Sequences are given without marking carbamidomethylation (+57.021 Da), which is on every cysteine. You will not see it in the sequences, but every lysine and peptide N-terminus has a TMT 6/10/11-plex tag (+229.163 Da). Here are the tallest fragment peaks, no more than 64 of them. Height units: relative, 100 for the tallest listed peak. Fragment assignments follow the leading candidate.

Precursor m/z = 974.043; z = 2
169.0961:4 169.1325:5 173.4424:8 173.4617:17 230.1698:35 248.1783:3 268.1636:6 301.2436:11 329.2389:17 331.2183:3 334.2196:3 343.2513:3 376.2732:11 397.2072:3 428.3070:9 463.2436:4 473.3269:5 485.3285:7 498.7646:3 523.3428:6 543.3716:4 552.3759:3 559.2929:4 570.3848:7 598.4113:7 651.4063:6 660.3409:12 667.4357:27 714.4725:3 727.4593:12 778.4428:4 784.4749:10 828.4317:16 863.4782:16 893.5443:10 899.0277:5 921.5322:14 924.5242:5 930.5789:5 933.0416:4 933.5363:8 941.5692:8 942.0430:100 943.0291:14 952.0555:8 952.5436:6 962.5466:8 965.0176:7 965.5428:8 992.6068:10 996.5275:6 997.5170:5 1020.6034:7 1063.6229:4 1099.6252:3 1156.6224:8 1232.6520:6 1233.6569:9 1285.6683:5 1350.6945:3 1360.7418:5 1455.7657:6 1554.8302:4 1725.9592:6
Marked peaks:
230.1698 → cleaved tag
301.2436 → a1
329.2389 → b1
376.2732 → y1
428.3070 → b2
485.3285 → b3
523.3428 → y2
598.4113 → b4
651.4063 → y3
727.4593 → b5
784.4749 → b6
863.4782 → y5-CH4SO
893.5443 → a7
921.5322 → b7
942.0430 → precursor-CH4SO 2+
962.5466 → y6-CH4SO
992.6068 → a8
1020.6034 → b8
1285.6683 → y9-CH4SO
1360.7418 → b11-CH4SO
Possible identities:
* VVGLEGHVM[Oxidation]EQFK 99%
Mods: oxidation on M9
Calculated monoisotopic mass: 1946.0701 Da
Matched intensity: 51%
Backbone bonds with an ion: 11 of 12
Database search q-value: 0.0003
Neutral mass: 1946.071 Da

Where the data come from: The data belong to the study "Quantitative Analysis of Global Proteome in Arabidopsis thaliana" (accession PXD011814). The analysed material came from Arabidopsis thaliana. Sample conditions: material: seedling. Protease for the digest: trypsin. Run on Q Exactive, fragmented with HCD.